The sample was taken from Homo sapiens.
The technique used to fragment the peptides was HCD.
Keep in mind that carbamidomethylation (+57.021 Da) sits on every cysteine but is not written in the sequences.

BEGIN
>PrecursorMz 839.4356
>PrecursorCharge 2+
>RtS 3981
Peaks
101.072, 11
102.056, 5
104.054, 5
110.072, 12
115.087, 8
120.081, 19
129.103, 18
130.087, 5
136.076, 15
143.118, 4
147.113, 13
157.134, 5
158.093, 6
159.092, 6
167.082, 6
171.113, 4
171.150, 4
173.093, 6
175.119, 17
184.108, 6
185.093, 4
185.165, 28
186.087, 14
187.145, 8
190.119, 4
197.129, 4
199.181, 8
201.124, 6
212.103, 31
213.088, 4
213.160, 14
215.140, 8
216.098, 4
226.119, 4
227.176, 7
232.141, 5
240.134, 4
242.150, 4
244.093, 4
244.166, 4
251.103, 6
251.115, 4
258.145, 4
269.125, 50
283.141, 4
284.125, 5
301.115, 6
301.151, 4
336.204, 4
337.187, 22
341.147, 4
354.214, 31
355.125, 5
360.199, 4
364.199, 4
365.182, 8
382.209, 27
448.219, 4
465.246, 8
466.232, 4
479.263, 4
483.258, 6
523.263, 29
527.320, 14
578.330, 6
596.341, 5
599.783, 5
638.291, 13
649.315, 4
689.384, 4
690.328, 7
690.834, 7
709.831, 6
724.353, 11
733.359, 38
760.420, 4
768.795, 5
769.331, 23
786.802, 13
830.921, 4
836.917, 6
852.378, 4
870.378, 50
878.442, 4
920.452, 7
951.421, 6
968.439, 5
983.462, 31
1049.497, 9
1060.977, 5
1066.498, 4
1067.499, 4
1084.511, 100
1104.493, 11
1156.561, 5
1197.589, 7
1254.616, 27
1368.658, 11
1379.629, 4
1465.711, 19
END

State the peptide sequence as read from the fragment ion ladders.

In neutral form, the 2+ precursor at m/z 839.4356 has a mass of 1676.857 Da.

In the y series, reading runs from the C-terminus and begins at water plus a proton (19.018):
y1 175.119: +156.101 = R
y2 232.141: +57.022 = G
y3 360.199: +128.058 = Q
y4 523.263: +163.064 = Y
y5 638.291: +115.028 = D
y6 769.331: +131.040 = M
y7 870.378: +101.047 = T
y8 983.462: +113.084 = L/I
y9 1084.511: +101.049 = T
y10 1197.589: +113.078 = L/I
y11 1254.616: +57.027 = G
y12 1368.658: +114.042 = N
y13 1465.711: +97.053 = P
Interval from the last y ion to the full peptide (MH+): 212.15 = possibly L/I + V

Together the steps give [212.15 Da]PNGLTLTMDYQGR, with each open stretch written as its mass. I and L are not distinguished.

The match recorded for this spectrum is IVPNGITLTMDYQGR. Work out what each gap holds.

IV accounts for the 212.15 gap (calc. 212.152).
Whole peptide: calculated 1676.856 Da, measured 1676.857.

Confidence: 99%
Annotated peaks:
- imm. Q, 101.072
- imm. M, 104.054
- imm. Y, 136.076
- int(GI-28), 143.118
- y1-17, 158.093
- int(GI), 171.113
- y1, 175.119
- int(PN-28), 184.108
- a2, 185.165
- int(QG), 186.087
- int(IT-28), 187.145
- int(VP), 197.129
- int(PN), 212.103
- b2, 213.160
- int(IT), 215.140
- y2, 232.141
- int(PNG), 269.125
- y3, 360.199
- int(PNGI), 382.209
- int(PNGIT), 483.258
- y4, 523.263
- int(PNGITL), 596.341
- y5, 638.291
- y13-18(2+), 724.353
- y13(2+), 733.359
- y6, 769.331
- parent-17(2+), 830.921
- y7, 870.378
- y8, 983.462
- y9-18, 1066.498
- y9-18 iso1, 1067.499
- y9, 1084.511
- y10, 1197.589
- y11, 1254.616
- y12, 1368.658
- y13, 1465.711